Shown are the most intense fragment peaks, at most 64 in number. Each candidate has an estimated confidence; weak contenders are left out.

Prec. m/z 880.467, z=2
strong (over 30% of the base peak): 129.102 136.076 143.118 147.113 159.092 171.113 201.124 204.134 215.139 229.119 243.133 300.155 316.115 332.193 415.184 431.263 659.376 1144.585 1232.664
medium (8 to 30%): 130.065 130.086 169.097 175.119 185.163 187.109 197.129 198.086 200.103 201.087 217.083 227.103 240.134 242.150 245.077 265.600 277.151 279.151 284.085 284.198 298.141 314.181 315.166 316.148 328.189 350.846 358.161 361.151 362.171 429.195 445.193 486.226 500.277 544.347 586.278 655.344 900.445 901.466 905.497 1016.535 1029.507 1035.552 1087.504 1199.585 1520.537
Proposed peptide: VAEDIAQQFVDLVQGK (confidence 0.99)
PTMs: none
Chemical formula: C78H126N20O26
Monoisotopic mass: 1758.9152 Da
Intensity explained: 44%
Backbone bonds with an ion: 10 of 15
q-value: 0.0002
Protein: D-3-phosphoglycerate dehydrogenase (RRG08_027583, A0AAE1AFL3)
Protein positions: 294-309
Neutral mass: 1758.919 Da
Stretches of unproven order: V1-A2, A6-V10
Marked peaks:
129.102	y1-H2O+
130.086	y1-NH3+
143.118	a2+
147.113	y1+
171.113	b2+
187.109	y2-NH3+
204.134	y2+
300.155	b3+
314.181	y3-H2O+
315.166	y3-NH3+
316.115	internal AED
328.189	internal VDL
332.193	y3+
358.161	internal EDI
362.171	internal FVD
415.184	b4+
429.195	internal AEDI
431.263	y4+
544.347	y5+
659.376	y6+
1016.535	y9-NH3+
1232.664	y11+

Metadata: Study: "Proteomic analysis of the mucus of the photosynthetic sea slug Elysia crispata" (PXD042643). The sample comes from Elysia crispata. Mucus extracted in Tris/urea/SDS buffer, reduced, alkylated, acetone-precipitated; SDS-PAGE, in-gel trypsin digestion; nanoLC (EASY-Spray C18, 120 min gradient) on Q Exactive Orbitrap MS/MS. Conditions of this sample: material: mucus; time: adult. The protease here was trypsin. Mass spectrometer: Q Exactive. Fragmentation method: HCD.